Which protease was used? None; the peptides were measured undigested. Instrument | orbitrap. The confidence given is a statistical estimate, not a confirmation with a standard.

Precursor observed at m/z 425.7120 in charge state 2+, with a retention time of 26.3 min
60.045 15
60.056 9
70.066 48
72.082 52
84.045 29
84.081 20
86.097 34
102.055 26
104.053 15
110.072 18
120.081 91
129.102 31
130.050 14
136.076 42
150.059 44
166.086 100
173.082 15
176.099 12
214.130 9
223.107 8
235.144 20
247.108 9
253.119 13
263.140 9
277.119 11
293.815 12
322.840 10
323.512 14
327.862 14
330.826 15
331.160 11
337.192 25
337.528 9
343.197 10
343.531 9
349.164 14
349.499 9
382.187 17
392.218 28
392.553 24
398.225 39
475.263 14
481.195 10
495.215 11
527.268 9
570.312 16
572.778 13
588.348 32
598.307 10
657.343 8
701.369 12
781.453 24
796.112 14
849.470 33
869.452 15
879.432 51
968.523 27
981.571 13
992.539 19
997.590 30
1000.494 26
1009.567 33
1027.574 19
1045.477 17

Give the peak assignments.
y1 (166.086), y2 (253.119), y5 (495.215), b2 (214.130), b6 (527.268), b7 (598.307), a7 (570.312), imm. S (60.045), imm. F (120.081)

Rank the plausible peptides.
GRAAGNASF, 0.98